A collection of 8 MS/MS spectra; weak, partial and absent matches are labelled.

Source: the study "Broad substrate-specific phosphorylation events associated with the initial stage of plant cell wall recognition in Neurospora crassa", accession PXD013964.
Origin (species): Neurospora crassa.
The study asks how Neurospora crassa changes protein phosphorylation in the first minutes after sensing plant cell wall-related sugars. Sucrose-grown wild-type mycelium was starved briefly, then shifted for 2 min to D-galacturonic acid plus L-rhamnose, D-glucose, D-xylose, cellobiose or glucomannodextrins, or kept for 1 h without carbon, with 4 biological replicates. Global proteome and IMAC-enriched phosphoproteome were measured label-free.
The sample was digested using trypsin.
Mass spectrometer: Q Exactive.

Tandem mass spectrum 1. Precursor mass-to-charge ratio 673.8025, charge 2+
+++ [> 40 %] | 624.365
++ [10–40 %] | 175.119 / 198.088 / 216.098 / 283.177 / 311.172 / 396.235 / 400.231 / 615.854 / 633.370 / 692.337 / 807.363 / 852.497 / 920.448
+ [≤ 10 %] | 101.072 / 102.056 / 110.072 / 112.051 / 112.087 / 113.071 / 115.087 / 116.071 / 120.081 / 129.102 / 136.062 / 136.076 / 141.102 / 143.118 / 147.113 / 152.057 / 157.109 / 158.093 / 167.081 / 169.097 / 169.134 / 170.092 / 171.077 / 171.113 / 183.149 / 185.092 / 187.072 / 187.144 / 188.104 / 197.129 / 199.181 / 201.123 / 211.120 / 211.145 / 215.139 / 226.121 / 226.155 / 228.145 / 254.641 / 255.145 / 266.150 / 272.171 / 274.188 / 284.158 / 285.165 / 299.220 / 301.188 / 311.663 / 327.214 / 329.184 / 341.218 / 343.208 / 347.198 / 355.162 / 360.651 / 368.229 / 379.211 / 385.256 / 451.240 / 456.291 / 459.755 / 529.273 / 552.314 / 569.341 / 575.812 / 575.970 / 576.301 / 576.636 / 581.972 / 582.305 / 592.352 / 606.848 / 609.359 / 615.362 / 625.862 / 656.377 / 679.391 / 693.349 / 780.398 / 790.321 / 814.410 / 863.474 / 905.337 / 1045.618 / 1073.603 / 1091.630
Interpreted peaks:
175.119  y1
274.188  y2
790.321  y6
905.337  y7
216.098  b3
329.184  b4
157.109  y1-H2O
158.093  y1-NH3
343.208  y3-H3PO4
400.231  y4-H3PO4
529.273  y5-H3PO4
692.337  y6-H3PO4
807.363  y7-H3PO4
920.448  y8-H3PO4
198.088  b3-H2O
311.172  b4-H2O
188.104  a3
301.188  a4
102.056  immonium E
112.087  immonium R-NH3
136.076  immonium Y
Plausible peptides:
  GGTIIDYEGS[Phospho]VR | 0.99
Mods: phosphorylation on S10; Chemical formula: C54H88N15O23P; Precursor mass error: -0.8 ppm; Cleavages seen: 6 of 11; Protein's organism: Neurospora crassa

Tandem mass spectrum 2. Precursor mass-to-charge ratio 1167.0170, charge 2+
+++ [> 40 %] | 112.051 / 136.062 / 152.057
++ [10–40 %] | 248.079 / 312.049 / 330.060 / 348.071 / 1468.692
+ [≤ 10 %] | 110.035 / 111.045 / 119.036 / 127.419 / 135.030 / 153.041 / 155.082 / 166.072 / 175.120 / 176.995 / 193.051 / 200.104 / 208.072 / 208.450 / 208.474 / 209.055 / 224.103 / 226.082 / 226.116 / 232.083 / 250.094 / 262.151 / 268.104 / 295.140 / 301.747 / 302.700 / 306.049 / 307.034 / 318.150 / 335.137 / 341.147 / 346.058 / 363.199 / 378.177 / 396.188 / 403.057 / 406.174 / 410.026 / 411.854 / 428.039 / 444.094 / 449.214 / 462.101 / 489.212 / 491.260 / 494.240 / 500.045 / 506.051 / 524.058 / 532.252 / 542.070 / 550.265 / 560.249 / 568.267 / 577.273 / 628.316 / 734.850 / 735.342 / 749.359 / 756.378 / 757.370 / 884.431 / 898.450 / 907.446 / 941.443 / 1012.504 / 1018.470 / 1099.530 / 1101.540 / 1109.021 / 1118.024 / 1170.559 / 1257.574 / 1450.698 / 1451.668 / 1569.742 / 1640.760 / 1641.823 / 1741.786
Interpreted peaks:
175.120  y1
262.151  y2
363.199  y3
491.260  y4
628.316  y5
756.378  y6
884.431  y7
1012.504  y8
1099.530  y9
1170.559  y10
1257.574  y11
1468.692  y13
734.850  y13^2
1569.742  y14
1640.760  y15
200.104  b2
1450.698  y13-H2O
1451.668  y13-NH3
941.443  y18-H3PO4^2
1018.470  y20-H3PO4^2
494.240  b6-H3PO4
1118.024  parent-H3PO4^2
Plausible peptides:
  AQGPS[Phospho]ATATPNSASQQQHQTSR | 0.70
  AQGPSAT[Phospho]ATPNSASQQQHQTSR | 0.30
The peaks do not settle the modification site.
Protein's organism: Neurospora crassa

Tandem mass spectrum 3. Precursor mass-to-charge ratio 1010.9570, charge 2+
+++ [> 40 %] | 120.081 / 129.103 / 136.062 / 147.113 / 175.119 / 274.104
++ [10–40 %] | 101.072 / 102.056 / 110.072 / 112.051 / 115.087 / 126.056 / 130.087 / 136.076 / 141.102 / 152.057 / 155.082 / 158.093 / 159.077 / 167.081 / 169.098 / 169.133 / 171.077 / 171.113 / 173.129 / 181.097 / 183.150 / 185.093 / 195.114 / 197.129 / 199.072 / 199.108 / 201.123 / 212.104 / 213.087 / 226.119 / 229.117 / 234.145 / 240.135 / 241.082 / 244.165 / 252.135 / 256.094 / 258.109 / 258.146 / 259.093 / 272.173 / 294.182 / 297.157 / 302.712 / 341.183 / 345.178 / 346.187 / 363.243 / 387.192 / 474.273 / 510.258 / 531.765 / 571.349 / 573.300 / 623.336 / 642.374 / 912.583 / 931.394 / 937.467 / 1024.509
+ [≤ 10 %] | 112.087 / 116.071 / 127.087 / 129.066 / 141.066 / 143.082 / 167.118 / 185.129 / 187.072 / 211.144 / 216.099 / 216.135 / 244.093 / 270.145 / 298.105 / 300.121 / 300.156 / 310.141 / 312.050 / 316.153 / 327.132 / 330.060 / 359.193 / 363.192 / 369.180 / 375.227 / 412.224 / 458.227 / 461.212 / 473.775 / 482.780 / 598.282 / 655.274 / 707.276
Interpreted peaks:
147.113  y1
234.145  y2
363.192  y3
510.258  y4
623.336  y5
937.467  y8
1024.509  y9
159.077  b2
274.104  b3
387.192  b4
458.227  b5
129.103  y1-H2O
130.087  y1-NH3
216.135  y2-H2O
345.178  y3-H2O
141.066  b2-H2O
256.094  b3-H2O
369.180  b4-H2O
598.282  b7-H2O
359.193  a4
240.135  internal ISG-H2O
258.146  internal ISG
300.156  internal DLA
316.153  internal SDL
101.072  immonium Q
102.056  immonium E
120.081  immonium F
Plausible peptides:
  ASDLASAS[Phospho]TISGEQIFESK | 0.40
  ASDLASAST[Phospho]ISGEQIFESK | 0.30
  ASDLAS[Phospho]ASTISGEQIFESK | 0.25
The peaks do not settle the modification site.
Protein's organism: Neurospora crassa

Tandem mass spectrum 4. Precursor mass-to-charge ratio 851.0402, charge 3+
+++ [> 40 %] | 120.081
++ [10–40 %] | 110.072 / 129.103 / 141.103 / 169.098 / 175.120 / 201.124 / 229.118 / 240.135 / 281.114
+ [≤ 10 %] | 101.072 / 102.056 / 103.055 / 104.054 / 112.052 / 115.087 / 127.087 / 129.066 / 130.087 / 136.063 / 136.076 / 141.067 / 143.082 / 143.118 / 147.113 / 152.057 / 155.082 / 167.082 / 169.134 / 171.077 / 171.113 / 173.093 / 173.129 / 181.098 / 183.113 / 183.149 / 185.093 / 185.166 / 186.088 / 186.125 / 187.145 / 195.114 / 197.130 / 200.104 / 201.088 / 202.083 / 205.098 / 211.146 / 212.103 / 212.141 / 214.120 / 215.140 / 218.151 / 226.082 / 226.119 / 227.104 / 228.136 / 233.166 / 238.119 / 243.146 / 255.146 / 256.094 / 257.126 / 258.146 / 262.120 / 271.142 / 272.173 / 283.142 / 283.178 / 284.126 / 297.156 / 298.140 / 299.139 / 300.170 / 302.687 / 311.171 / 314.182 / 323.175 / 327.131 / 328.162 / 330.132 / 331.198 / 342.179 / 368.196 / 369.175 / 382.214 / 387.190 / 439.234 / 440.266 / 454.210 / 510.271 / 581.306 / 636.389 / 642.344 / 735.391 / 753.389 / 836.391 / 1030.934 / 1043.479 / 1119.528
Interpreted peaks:
147.113  y1
214.120  b2
271.142  b3
342.179  b4
129.103  y1-H2O
130.087  y1-NH3
186.125  a2
243.146  a3
314.182  a4
101.072  immonium Q
102.056  immonium E
104.054  immonium M
120.081  immonium F
Plausible peptides:
  VNGAGAAELSLRLFC[Carbamidomethyl]S[Phospho]C[Carbamidomethyl]GQM[Oxidation]ADK | 0.55
  VNGAGAAELS[Phospho]LRLFC[Carbamidomethyl]SC[Carbamidomethyl]GQM[Oxidation]ADK | 0.05
The peaks do not settle the modification site.

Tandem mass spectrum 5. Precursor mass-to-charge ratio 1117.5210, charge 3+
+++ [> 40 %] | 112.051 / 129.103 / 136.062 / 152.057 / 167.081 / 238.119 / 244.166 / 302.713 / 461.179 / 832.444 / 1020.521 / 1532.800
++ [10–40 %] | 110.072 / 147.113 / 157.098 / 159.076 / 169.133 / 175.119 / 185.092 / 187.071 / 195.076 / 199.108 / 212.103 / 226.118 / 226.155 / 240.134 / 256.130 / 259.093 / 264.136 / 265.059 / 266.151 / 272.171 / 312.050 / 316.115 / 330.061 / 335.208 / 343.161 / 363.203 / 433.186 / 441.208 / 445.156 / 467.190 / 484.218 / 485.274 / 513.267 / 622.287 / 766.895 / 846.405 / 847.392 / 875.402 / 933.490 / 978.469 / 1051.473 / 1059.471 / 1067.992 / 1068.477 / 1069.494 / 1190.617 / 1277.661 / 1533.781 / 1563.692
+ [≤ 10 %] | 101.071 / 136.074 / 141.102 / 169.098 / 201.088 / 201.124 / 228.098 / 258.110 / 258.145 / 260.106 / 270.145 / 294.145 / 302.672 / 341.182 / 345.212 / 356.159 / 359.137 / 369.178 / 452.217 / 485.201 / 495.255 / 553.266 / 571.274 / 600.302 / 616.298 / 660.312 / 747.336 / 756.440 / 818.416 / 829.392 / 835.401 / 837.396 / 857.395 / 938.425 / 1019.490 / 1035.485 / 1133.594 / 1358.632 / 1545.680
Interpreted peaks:
147.113  y1
244.166  y2
345.212  y3
832.444  y8
933.490  y9
1020.521  y10
1190.617  y12
1277.661  y13
766.895  y16^2
201.124  b2
616.298  b7
747.336  b8
875.402  b9
129.103  y1-H2O
226.155  y2-H2O
270.145  b3-H2O
341.182  b4-H2O
1068.477  b11-H2O
226.118  internal GAP
238.119  internal PSA-H2O
240.134  internal SGL-H2O
256.130  internal PSA
258.110  internal AGE
258.145  internal SGL
343.161  internal PSAS
356.159  internal PNGS
461.179  internal PS[Phospho]PV
484.218  internal PNGSGA
513.267  internal PSASGL
101.071  immonium Q
Plausible peptides:
  LSSAAGEMQPNGSGAPS[Phospho]PVPSASGLSTPTSTTTPK | 0.75
  LSSAAGEMQPNGS[Phospho]GAPSPVPSASGLSTPTSTTTPK | 0.15
The peaks do not settle the modification site.
Protein's organism: Neurospora crassa

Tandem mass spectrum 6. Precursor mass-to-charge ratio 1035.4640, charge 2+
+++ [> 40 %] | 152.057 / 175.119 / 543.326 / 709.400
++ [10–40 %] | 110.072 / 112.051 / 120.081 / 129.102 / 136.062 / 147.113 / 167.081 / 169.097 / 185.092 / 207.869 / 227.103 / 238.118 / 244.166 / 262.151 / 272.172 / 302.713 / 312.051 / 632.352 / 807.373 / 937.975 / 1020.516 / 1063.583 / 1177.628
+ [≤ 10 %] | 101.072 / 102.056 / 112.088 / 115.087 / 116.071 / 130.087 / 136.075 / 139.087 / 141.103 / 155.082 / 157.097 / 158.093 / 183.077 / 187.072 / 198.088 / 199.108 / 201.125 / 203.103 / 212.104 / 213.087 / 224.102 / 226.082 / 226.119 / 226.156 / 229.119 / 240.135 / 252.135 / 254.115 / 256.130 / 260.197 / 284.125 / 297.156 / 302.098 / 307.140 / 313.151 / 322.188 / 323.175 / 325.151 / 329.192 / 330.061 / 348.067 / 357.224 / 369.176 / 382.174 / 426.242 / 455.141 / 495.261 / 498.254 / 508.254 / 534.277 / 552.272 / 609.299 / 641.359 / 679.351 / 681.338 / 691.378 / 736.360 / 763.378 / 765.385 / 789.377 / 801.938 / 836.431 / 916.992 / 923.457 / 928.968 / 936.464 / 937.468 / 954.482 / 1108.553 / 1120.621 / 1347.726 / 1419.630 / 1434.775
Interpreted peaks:
175.119  y1
262.151  y2
543.326  y5
807.373  y7
203.103  b2
158.093  y1-NH3
357.224  y3-H2O
709.400  y7-H3PO4
1063.583  y11-H3PO4
1120.621  y12-H3PO4
1177.628  y13-H3PO4
1347.726  y15-H3PO4
1434.775  y16-H3PO4
801.938  y18-H3PO4^2
185.092  b2-H2O
369.176  b4-H3PO4
212.104  internal GGP
238.118  internal PAS-H2O
256.130  internal PAS
313.151  internal PASG
112.088  immonium R-NH3
Plausible peptides:
  TTS[Phospho]PASGLGGPGSIPS[Phospho]PAISR | 0.65
  TT[Phospho]SPASGLGGPGSIPS[Phospho]PAISR | 0.25
  T[Phospho]TSPASGLGGPGSIPS[Phospho]PAISR | 0.10
The peaks do not settle the modification site.
Protein's organism: Neurospora crassa

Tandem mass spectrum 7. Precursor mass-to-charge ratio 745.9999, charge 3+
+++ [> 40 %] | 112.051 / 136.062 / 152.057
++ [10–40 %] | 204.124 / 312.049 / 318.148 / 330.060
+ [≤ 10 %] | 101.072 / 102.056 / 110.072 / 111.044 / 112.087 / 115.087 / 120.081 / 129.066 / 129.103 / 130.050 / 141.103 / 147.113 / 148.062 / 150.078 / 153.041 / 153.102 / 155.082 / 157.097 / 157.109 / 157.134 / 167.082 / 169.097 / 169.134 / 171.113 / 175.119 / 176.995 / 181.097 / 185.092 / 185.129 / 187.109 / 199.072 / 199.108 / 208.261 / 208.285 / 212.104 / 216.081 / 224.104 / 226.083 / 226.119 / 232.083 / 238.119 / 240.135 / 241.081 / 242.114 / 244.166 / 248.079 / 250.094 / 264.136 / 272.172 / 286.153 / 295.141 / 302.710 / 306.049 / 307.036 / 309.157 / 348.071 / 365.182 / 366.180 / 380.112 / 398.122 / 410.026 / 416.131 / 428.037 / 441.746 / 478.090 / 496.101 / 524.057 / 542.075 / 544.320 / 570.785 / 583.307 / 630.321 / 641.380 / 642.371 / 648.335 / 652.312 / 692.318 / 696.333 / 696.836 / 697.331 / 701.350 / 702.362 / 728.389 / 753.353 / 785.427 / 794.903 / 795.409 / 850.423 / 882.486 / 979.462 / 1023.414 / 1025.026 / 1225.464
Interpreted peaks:
175.119  y1
544.320  y5
641.380  y6
785.427  y8
882.486  y9
441.746  y9^2
199.108  b2
157.109  y1-H2O
286.153  y2-NH3
181.097  b2-H2O
295.141  b3-H2O
850.423  b8-H3PO4
171.113  a2
101.072  immonium Q
112.087  immonium R-NH3
Plausible peptides:
  TPNNRPTS[Phospho]PQT[Phospho]PGSPGALQR | 0.40
  T[Phospho]PNNRPTSPQT[Phospho]PGSPGALQR | 0.35
  TPNNRPT[Phospho]SPQT[Phospho]PGSPGALQR | 0.05
The peaks do not settle the modification site.
Protein's organism: Neurospora crassa

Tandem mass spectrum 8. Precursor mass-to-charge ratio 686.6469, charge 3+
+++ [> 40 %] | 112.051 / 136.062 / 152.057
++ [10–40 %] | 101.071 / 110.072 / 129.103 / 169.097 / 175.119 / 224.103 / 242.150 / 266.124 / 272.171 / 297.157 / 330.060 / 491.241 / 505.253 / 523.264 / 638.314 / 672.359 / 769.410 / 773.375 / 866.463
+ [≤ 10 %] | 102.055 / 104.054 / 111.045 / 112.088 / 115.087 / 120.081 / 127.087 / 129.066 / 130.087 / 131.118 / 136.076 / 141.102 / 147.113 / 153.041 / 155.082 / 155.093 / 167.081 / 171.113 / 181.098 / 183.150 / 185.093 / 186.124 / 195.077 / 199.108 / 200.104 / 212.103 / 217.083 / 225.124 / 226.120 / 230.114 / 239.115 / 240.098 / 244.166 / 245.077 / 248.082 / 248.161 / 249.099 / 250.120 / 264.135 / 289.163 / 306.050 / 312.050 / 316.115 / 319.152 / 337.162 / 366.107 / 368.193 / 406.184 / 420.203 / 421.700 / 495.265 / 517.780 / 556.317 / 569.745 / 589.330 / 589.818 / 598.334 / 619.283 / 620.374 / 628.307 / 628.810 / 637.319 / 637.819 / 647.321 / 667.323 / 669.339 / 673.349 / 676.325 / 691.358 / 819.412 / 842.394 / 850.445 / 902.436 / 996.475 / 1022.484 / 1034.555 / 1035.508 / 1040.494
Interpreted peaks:
175.119  y1
289.163  y2
420.203  y3
491.241  y4
676.325  y6
773.375  y7
569.745  y10^2
266.124  b2
337.162  b3
523.264  b5
691.358  b7
819.412  b8
842.394  y8-H3PO4
421.700  y8-H3PO4^2
1040.494  y10-H3PO4
249.099  b2-NH3
319.152  b3-H2O
406.184  b4-H2O
505.253  b5-H2O
673.349  b7-H2O
495.265  a5
297.157  internal PAQ
366.107  internal PTS[Phospho]
101.071  immonium Q
104.054  immonium M
110.072  immonium H
112.088  immonium R-NH3
Plausible peptides:
  HQASVPAQTPTS[Phospho]PGQAMNR | 0.90
  HQASVPAQT[Phospho]PTSPGQAMNR | 0.05
The peaks do not settle the modification site.
Mods: phosphorylation on S12; Chemical formula: C81H133N28O31PS; Precursor mass error: +1.9 ppm; Cleavages seen: 12 of 18; Protein's organism: Neurospora crassa